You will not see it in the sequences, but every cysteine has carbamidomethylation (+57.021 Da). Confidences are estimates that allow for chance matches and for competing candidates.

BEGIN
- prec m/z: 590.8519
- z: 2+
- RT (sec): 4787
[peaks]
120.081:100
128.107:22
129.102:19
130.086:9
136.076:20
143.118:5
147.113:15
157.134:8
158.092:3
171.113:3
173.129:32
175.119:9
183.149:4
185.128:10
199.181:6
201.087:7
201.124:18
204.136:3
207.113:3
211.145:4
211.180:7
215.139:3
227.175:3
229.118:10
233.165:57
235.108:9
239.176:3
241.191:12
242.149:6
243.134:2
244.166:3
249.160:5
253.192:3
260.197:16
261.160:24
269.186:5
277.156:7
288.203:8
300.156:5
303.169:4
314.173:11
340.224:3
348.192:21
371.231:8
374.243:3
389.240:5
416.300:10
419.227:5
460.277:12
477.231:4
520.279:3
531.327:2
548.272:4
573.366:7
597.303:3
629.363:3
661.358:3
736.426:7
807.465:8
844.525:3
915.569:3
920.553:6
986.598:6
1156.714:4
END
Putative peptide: FLLAYLAELK
Confidence: 99%
Close rivals: none close
Mods: none
Calculated mass: 1179.6903 Da
Mass error: -0.9 ppm
Intensity explained: 65%
Protein: Cytosol non-specific dipeptidase (TDE_2228, Q73KJ0)
Order not shown by the fragments: F1-L2
Ion assignments:
Imm-F	120.081
y1-H2O	129.102
y1-NH3	130.086
Imm-Y	136.076
y1	147.113
int. LA-CO	157.134
int. LA	185.128
int. LL-CO	199.181
int. AE	201.087
int. AY-CO	207.113
int. EL-CO	215.139
int. LL	227.175
a2	233.165
int. AY	235.108
int. EL	243.134
int. YL-CO	249.160
y2	260.197
b2	261.160
int. YL	277.156
int. LAE	314.173
int. LAY	348.192
y3-H2O	371.231
b3	374.243
y3	389.240
int. AYLA	419.227
y4	460.277
y5	573.366
y6	736.426
y7	807.465
y8	920.553
Apparently also in the isolation window: TVVEAIGIAASLIDLRK, charge 3, m/z 590.36; its peaks: b2 201.124, y3 416.300, y4 531.327, y7 844.525, y8 915.569, y9 986.598, y11 1156.714

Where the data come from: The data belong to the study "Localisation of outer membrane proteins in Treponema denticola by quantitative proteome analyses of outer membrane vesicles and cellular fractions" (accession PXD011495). The material is from Treponema denticola ATCC 35405. Sample conditions: strain: ATCC 35405. Protease: trypsin. The peptide ions were fragmented by HCD; the mass spectrometer was Q Exactive.